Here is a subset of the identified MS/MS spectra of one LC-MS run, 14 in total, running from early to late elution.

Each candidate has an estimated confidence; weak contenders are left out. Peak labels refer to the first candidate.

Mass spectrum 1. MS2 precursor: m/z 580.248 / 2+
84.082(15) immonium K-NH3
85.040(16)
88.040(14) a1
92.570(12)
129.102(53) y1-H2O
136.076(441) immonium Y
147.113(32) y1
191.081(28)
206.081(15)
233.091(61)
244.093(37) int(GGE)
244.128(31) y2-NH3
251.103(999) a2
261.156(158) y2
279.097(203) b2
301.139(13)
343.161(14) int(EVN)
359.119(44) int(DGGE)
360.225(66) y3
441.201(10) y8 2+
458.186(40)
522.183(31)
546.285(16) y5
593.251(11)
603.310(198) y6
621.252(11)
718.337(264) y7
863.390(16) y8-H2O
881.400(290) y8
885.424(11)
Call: DYYDGGEVNK [confident]
Molecular formula: C50H70N12O20 | Calculated monoisotopic mass: 1158.4829 Da | Explained intensity: 92% | Source protein: Holocytochrome c-type synthase (HCCS, P53701) | Observed mass: 1158.481 Da

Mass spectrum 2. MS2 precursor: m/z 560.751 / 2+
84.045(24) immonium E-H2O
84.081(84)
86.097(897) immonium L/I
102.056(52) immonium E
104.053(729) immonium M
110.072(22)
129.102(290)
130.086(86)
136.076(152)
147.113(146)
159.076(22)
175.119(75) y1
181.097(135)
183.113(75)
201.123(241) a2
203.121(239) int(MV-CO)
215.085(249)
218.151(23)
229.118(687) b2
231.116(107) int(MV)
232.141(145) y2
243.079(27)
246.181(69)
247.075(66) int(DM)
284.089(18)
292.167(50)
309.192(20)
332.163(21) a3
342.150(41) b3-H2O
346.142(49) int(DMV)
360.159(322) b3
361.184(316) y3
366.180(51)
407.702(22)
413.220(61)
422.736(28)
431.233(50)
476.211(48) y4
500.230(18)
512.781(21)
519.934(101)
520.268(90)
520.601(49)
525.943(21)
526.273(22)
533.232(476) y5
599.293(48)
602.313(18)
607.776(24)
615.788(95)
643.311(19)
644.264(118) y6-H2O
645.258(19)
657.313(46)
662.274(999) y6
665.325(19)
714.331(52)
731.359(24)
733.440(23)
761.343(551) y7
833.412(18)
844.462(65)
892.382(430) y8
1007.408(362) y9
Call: IDMVEGDEGR [confident]
Molecular formula: C44H73N13O19S | Calculated monoisotopic mass: 1119.4866 Da | Explained intensity: 74% | Source protein: Hexokinase-2 (HK2, P52789) | Observed mass: 1119.487 Da

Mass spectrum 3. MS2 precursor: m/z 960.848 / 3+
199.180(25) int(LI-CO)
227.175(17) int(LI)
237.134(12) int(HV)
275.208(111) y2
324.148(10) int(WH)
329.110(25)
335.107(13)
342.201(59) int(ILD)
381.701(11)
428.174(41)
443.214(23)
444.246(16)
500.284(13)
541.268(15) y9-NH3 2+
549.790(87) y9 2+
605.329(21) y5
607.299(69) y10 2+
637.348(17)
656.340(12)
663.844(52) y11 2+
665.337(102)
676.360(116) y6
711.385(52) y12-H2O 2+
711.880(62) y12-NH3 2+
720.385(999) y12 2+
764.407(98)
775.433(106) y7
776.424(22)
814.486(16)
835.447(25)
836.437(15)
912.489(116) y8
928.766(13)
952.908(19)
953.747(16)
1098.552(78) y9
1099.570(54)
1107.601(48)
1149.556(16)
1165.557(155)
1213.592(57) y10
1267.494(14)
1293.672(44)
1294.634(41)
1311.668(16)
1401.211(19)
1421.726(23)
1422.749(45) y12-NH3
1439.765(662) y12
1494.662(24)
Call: [+43.0058]-AEAGVTLISPFVGRILDWHVANTDKK [fairly confident]
Molecular formula: C130H206N36O38 | Calculated monoisotopic mass: 2879.5294 Da | Explained intensity: 74% | Source protein: Transaldolase (TALDO1, P37837) | Observed mass: 2879.522 Da

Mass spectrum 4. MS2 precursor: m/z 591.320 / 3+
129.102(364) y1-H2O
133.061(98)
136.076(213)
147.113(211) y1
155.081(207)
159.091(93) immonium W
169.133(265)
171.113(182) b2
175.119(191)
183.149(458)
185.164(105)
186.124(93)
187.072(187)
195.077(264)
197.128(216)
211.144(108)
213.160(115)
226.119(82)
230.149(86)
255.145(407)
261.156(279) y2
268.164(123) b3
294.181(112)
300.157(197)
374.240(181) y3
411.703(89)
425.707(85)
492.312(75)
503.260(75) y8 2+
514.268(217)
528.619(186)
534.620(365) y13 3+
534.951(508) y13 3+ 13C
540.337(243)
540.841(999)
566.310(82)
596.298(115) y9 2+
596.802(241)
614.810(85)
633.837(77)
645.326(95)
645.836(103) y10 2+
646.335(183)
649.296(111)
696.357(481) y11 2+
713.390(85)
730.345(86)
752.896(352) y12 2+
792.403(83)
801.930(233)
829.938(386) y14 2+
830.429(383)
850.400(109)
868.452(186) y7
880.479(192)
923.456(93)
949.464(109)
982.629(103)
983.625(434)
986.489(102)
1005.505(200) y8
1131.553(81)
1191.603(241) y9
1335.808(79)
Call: LGPLTVWHEEHVLNK [confident]
Molecular formula: C82H126N22O22 | Calculated monoisotopic mass: 1770.9417 Da | Explained intensity: 35% | Source protein: Disks large-associated protein 5 (DLGAP5, Q15398) | Observed mass: 1770.938 Da

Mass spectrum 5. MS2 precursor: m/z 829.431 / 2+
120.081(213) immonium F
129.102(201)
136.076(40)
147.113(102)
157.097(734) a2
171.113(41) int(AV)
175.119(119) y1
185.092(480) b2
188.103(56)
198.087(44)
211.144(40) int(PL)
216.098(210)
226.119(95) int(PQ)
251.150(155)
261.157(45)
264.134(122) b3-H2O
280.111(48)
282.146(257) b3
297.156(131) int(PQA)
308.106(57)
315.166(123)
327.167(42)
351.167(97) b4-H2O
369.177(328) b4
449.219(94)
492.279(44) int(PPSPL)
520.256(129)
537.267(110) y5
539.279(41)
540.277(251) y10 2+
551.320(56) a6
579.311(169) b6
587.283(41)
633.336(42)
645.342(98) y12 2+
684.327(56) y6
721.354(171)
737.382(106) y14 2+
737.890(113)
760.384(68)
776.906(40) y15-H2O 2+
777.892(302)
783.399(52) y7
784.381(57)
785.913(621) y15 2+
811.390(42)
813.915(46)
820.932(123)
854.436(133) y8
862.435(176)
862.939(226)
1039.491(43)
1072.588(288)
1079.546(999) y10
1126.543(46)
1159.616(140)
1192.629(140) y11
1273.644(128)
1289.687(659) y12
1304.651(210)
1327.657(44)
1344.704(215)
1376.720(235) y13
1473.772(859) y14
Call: SPPSPLPQAVFSTSSR [confident]
Molecular formula: C73H116N20O24 | Calculated monoisotopic mass: 1656.8471 Da | Explained intensity: 65% | Source protein: Transcriptional enhancer factor TEF-5 (TEAD3, Q99594) | Observed mass: 1656.847 Da

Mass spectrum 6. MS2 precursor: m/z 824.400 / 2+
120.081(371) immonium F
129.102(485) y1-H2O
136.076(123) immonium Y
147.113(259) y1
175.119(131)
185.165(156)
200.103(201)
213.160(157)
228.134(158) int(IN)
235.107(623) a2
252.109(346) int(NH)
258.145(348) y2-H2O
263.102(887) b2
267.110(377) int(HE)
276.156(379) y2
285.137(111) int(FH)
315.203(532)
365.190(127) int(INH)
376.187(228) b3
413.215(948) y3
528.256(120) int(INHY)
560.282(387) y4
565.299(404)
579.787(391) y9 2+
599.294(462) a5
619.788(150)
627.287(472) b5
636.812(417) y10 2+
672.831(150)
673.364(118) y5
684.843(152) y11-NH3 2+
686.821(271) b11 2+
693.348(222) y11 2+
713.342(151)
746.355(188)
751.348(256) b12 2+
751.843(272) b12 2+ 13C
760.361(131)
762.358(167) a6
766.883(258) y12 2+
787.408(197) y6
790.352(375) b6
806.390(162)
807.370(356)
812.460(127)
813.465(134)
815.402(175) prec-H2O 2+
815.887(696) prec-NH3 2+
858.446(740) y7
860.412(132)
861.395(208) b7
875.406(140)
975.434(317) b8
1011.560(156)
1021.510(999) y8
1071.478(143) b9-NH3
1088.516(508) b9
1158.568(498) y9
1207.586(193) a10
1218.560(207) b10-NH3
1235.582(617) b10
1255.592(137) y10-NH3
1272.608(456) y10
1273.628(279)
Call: DFINHYANLFHEK [confident]
Molecular formula: C77H106N20O21 | Calculated monoisotopic mass: 1646.7841 Da | Explained intensity: 81% | Source protein: Cytoplasmic dynein 1 heavy chain 1 (DYNC1H1, Q14204) | Observed mass: 1646.785 Da

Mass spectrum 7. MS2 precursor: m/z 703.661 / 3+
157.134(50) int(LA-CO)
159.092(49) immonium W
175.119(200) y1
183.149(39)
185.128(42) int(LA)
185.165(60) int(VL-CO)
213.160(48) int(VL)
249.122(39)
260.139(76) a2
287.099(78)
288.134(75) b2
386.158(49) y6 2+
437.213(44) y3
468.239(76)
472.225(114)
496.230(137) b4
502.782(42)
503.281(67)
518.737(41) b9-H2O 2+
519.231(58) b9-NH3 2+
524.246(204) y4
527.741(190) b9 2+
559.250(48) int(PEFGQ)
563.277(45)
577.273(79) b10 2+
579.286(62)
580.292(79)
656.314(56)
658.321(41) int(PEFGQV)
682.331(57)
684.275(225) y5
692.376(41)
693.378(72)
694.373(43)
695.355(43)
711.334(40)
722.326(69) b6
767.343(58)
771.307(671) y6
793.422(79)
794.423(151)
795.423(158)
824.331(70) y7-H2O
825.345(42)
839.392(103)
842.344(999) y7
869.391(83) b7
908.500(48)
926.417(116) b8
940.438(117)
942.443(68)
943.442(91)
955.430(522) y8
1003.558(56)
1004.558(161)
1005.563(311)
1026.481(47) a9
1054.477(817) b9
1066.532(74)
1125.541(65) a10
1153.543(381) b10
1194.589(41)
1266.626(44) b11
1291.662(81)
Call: TWAHPEFGQVLASC[+57.0215]SFDR isolated at M+1 [fairly confident]
Molecular formula: C94H134N26O28S | Calculated monoisotopic mass: 2106.9582 Da | Explained intensity: 68% | Source protein: Nucleoporin SEH1 (SEH1L, Q96EE3) | Observed mass: 2107.961 Da (M+1 peak)

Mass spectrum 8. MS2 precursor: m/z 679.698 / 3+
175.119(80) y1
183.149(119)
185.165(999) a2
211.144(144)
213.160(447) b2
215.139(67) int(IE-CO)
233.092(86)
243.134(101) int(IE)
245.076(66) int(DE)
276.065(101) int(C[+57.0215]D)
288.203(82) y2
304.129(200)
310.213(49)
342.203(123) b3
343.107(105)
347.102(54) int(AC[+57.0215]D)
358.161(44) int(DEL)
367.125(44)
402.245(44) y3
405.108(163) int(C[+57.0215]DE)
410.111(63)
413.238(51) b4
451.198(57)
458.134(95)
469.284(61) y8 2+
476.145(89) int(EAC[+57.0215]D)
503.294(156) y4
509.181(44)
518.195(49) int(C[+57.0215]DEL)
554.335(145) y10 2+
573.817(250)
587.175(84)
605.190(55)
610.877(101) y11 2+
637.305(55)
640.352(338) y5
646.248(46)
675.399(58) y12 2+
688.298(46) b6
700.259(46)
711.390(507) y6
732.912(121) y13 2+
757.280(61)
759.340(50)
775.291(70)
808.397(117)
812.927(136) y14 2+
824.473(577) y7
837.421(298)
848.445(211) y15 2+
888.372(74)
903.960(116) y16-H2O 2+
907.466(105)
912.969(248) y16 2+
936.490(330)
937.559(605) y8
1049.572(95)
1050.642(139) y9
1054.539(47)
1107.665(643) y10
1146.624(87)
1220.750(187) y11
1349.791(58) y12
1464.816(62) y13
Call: VIEAC[+57.0215]DELGIILAHTNLR [confident]
Molecular formula: C88H149N25O28S | Calculated monoisotopic mass: 2036.0725 Da | Explained intensity: 71% | Source protein: Bifunctional purine biosynthesis protein ATIC (ATIC, P31939) | Observed mass: 2036.072 Da

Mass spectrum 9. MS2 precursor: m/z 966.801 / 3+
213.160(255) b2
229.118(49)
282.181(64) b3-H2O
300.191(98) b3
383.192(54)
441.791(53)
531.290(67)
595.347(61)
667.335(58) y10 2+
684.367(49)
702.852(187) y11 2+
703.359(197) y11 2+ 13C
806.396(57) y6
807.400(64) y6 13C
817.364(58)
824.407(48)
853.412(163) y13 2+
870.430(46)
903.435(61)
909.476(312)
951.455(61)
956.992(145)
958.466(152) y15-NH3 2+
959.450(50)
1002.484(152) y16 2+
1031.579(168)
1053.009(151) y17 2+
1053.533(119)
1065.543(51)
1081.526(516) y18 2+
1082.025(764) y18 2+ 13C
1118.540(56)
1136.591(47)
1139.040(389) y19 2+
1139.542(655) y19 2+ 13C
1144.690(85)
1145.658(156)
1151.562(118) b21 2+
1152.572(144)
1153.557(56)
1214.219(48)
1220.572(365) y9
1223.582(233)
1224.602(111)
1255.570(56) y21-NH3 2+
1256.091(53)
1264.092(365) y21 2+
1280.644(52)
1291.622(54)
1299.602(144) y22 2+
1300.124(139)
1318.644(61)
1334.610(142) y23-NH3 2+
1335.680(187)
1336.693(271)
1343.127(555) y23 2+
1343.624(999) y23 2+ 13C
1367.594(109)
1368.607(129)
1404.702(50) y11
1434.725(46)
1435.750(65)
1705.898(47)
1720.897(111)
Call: LVSASYDGTAQVWDALREEPLC[+57.0215]NFR isolated at M+1 [fairly confident]
Molecular formula: C127H193N35O41S | Calculated monoisotopic mass: 2896.3814 Da | Explained intensity: 64% | Source protein: Gem-associated protein 5 (GEMIN5, Q8TEQ6) | Observed mass: 2897.381 Da (M+1 peak)

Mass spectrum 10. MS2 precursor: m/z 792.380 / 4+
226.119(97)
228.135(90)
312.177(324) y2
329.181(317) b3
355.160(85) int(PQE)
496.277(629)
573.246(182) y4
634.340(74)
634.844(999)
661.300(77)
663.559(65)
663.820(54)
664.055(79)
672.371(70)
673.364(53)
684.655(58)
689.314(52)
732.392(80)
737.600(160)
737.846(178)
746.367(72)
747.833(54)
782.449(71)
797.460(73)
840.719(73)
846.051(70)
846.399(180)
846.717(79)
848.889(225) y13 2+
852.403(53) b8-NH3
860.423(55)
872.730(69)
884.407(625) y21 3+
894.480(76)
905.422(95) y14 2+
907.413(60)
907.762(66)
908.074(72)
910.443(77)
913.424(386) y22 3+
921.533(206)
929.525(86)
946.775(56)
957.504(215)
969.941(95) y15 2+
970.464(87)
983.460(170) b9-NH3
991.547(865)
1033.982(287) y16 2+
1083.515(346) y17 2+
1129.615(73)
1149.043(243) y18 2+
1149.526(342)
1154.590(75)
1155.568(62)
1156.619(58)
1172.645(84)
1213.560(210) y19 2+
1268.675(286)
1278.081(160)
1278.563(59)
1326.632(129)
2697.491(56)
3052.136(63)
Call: SLQVSPQEMVQEIHQVLMDREDTC[+57.0215]HR isolated at M+1 [fairly confident]
Molecular formula: C130H213N41O45S3 | Calculated monoisotopic mass: 3164.4801 Da | Explained intensity: 34% | Source protein: Clustered mitochondria protein homolog (CLUH, O75153) | Observed mass: 3165.491 Da (M+1 peak)

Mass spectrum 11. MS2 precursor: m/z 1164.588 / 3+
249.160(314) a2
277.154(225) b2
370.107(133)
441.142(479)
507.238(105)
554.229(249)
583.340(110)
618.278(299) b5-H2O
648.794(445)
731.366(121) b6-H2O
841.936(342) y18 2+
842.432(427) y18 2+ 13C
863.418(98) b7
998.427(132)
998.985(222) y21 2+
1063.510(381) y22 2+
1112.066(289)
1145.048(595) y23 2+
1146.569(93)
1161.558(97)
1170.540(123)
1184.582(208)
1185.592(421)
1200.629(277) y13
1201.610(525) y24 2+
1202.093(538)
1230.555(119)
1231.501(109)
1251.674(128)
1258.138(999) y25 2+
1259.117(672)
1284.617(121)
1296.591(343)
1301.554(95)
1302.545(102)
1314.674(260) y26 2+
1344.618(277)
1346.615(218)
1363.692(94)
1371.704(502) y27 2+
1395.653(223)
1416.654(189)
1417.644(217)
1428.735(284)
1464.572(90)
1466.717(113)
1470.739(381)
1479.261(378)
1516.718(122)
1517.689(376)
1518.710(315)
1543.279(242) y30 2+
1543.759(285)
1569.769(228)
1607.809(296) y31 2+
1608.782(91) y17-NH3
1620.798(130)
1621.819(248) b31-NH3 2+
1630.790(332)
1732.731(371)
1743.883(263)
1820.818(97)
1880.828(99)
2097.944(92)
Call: IYEETLNILLYEAQDGRGPDNALLEATGGAAGR isolated at M+1 [fairly confident]
Molecular formula: C151H240N42O53 | Calculated monoisotopic mass: 3489.7376 Da | Explained intensity: 39% | Source protein: BTB/POZ domain-containing adapter for CUL3-mediated RhoA degradation protein 3 (KCTD10, Q9H3F6) | Observed mass: 3490.742 Da (M+1 peak)

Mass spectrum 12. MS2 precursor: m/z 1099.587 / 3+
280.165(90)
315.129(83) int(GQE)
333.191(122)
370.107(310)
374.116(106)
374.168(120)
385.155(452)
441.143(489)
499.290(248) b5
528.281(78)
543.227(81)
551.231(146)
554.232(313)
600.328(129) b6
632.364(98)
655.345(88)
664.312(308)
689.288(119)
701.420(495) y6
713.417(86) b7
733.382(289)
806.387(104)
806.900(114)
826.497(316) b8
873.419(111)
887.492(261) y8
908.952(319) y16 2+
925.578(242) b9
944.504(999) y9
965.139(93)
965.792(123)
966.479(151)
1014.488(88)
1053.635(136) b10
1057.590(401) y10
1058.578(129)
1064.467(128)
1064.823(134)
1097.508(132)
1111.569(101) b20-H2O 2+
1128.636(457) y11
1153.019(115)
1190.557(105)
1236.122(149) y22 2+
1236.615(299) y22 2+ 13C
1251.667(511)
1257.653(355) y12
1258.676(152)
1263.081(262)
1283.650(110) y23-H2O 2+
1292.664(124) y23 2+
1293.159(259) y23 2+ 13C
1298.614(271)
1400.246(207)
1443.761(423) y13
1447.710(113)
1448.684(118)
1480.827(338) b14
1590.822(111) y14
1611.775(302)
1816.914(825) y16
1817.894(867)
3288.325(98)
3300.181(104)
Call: GKAEITLLVQGQELPEFWEALGGEPSEIKK [confident]
Molecular formula: C150H238N36O47 | Calculated monoisotopic mass: 3295.7340 Da | Explained intensity: 48% | Source protein: Protein flightless-1 homolog (FLII, Q13045) | Observed mass: 3295.739 Da

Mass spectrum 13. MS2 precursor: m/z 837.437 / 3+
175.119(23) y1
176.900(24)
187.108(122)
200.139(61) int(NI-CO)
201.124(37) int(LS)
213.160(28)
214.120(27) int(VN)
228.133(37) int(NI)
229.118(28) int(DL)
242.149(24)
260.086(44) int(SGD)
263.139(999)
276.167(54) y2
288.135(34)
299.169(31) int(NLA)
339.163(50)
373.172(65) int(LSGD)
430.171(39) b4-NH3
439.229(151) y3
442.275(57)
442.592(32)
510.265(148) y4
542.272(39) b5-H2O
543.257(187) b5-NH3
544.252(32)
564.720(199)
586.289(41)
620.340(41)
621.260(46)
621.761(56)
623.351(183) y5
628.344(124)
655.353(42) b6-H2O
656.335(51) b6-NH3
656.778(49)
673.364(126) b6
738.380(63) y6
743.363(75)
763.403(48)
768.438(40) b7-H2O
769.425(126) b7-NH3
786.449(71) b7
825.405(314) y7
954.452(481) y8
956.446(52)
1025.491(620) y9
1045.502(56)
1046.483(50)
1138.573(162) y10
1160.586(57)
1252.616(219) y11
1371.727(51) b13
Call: QFGNILILSGDVNLAESDLAYTR isolated at M+1 [fairly confident]
Molecular formula: C111H177N29O37 | Calculated monoisotopic mass: 2508.2860 Da | Explained intensity: 61% | Source protein: Spermine synthase (SMS, P52788) | Observed mass: 2509.289 Da (M+1 peak)

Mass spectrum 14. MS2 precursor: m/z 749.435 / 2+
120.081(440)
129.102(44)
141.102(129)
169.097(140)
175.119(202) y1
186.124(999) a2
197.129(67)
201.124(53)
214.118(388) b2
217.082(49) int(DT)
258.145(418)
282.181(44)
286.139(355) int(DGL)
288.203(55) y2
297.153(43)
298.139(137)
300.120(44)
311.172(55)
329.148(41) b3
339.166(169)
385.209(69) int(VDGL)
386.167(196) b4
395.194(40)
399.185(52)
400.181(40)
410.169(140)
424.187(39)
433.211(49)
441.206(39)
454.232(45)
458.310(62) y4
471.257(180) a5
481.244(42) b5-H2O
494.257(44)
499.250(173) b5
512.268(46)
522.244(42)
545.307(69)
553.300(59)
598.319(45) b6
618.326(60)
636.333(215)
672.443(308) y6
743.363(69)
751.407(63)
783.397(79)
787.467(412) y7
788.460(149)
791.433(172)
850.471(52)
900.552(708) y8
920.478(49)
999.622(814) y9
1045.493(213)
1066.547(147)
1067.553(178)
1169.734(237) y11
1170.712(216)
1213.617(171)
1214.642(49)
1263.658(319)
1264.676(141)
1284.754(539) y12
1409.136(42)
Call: NVDGLVLDTLAVIR [confident]
Molecular formula: C66H116N18O21 | Calculated monoisotopic mass: 1496.8562 Da | Explained intensity: 55% | Source protein: RING finger and SPRY domain-containing protein 1 (RSPRY1, Q96DX4) | Observed mass: 1496.855 Da

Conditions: The sample was prepared from Homo sapiens. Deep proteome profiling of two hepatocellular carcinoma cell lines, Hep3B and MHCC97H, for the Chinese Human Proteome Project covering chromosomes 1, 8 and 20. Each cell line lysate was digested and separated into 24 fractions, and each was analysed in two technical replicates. Sample details: run type: fraction series; strain: Hep3B; material: cells; health: hepatocellular carcinoma; method: Q Exactive, data-dependent LC-MS/MS; fraction: fraction 12. Ions fragmented via HCD.